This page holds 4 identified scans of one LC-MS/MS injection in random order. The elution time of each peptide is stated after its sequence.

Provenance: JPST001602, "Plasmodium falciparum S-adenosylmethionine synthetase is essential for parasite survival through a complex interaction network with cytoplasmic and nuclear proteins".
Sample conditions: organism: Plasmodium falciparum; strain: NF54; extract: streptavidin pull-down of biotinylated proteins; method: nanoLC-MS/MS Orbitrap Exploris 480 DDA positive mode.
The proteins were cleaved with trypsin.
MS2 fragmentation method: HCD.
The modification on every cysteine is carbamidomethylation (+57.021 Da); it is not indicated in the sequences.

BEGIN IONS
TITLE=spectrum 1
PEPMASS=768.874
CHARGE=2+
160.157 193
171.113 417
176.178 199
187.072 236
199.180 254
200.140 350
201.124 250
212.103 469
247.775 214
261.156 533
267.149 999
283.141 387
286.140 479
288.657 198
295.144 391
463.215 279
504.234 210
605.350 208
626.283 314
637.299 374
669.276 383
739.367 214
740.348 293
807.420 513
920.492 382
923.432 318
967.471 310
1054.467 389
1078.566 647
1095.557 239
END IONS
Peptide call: FFFQDLIYSN(deam)NK [high]
Annotated peaks:
y2	261.156
a2	267.149
b2	295.144
y4	463.215
y5	626.283
y6	739.367
y8	967.471
RT (min): 39.8

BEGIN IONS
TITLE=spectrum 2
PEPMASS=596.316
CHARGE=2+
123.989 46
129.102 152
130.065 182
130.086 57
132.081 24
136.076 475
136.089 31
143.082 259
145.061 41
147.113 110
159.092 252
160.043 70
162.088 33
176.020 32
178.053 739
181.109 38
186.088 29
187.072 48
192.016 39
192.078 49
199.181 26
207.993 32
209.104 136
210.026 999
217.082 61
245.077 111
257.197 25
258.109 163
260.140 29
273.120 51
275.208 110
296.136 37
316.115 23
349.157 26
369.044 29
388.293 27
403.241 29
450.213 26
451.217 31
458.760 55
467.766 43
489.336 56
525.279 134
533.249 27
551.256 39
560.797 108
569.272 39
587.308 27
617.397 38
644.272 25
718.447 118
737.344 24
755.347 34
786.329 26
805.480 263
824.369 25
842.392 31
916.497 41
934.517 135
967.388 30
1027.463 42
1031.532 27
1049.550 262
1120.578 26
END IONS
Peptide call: AADESTQTIKK [very high]
Annotated peaks:
y1-H2O	129.102
y1-NH3	130.086
b2	143.082
y1	147.113
y2-H2O	257.197
b3	258.109
y2	275.208
int(ADE)	316.115
y3	388.293
y7++	403.241
y8-H2O++	458.760
y8++	467.766
y4	489.336
y9++	525.279
y10++	560.797
precursor-H2O++	587.308
y5	617.397
y6	718.447
b8-H2O	786.329
y7	805.480
y8	934.517
y9-H2O	1031.532
y9	1049.550
y10	1120.578
RT (min): 20.8

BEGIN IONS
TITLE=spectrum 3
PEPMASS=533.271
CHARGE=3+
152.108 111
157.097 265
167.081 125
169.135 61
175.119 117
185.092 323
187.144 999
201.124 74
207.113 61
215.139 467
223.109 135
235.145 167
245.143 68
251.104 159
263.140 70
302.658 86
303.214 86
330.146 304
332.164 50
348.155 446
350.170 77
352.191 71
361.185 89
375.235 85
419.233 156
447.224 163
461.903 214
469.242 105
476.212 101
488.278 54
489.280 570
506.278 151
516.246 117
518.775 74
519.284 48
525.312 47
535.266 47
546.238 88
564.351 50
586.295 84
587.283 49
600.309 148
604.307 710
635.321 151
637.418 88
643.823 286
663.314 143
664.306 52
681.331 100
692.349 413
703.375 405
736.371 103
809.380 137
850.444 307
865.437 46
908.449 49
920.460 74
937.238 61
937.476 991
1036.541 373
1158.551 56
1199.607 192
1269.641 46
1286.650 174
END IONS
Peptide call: TLHADAQLSGKDADR [very high]
Annotated peaks:
y1	175.119
a2	187.144
b2	215.139
y5++	302.658
y3	361.185
b9++	469.242
y4	476.212
y5-H2O	586.295
y5-NH3	587.283
y5	604.307
b8	850.444
b9	937.476
y11-NH3	1158.551
RT (min): 27.5

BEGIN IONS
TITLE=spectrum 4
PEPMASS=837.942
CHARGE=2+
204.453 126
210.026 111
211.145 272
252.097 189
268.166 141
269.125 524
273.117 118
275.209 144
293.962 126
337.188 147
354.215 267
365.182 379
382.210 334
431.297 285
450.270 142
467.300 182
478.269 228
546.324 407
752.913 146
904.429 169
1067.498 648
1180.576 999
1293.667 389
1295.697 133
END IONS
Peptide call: NGPLIIYENDN(deam)GVKK [very high]
Annotated peaks:
int(PL)	211.145
b3-NH3	252.097
int(GPL)	268.166
b3	269.125
y2	275.209
a4	354.215
b4-NH3	365.182
b4	382.210
y4	431.297
b5-NH3	478.269
y5	546.324
y8	904.429
y9	1067.498
y10	1180.576
y11	1293.667
RT (min): 25.7